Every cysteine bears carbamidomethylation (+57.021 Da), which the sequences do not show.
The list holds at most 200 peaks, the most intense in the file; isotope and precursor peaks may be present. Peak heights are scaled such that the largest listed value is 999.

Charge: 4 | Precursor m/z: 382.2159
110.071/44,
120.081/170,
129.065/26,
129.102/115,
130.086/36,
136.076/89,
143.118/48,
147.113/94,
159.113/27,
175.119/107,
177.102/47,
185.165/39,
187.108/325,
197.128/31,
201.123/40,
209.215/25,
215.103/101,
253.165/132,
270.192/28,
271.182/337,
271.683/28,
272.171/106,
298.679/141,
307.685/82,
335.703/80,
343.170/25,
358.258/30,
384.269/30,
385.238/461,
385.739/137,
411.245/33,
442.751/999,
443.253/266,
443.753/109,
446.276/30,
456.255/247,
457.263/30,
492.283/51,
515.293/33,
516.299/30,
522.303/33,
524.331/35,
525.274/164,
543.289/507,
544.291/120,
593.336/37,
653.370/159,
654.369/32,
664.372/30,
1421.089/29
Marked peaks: 175.119 is y1 +R | 272.171 is y2 +P | 271.182 is y4++ +IR | 335.703 is y5++ +E | 385.238 is y6++ +V | 442.751 is y7++ +D | 492.283 is y8++ +V | 270.192 is b2 +IR | 456.255 is b4 +AD | 543.289 is b5 +S | 411.245 is y3-NH3 | 524.331 is y4-NH3 | 653.370 is y5-NH3 | 253.165 is b2-NH3 | 525.274 is b5-H2O | 515.293 is a5 | 159.113 is internal SV-CO | 187.108 is internal SV | 215.103 is internal VD | 343.170 is internal RAD | 271.683 is y4++ 13C | 385.739 is y6++ 13C | 443.253 is y7++ 13C | 443.753 is y7++ 13C2 | 544.291 is b5 13C | 654.369 is y5-NH3 13C
Call: IRADSVDVEIRPR, confident, 99%
Modifications: none | Chemical formula: C64H112N22O21 | Monoisotopic mass: 1524.8372 Da | Precursor mass error: -1.8 ppm | Intensity explained: 78% | Cleavages seen: 9 of 12 | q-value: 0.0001 | From protein: Dolichyl-diphosphooligosaccharide--protein glycosyltransferase subunit 1 (ribo-1, Q9GZH4) | Residues: 290-302 | Taxon: Caenorhabditis elegans | Measured neutral mass: 1524.834 Da

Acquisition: Derived from Caenorhabditis elegans. Protein cleavage by trypsin. Mass spectrometer: Q Exactive HF. Fragmentation method: HCD.